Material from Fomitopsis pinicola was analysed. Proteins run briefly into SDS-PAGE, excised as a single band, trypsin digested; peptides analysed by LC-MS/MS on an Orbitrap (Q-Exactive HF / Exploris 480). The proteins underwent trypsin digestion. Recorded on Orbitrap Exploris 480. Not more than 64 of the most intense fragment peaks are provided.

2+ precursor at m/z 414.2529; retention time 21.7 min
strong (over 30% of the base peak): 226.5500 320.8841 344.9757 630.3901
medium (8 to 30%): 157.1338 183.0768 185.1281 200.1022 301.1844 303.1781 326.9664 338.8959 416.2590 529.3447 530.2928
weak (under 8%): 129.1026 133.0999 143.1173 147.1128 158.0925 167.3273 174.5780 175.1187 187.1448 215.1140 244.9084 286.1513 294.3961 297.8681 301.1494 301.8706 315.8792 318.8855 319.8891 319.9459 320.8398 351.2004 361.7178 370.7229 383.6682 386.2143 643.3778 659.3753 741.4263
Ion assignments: 147.1128 y1 +K | 301.1844 y3 +PG | 530.2928 y5 +TQ | 643.3778 y6 +I | 185.1281 b2 +AL | 129.1026 y1-H2O | 157.1338 a2
Putative IDs:
* ALITQPGK 90%
Chemical formula: C37H66N10O11; Matched intensity: 13%; Bonds covered: 4 of 7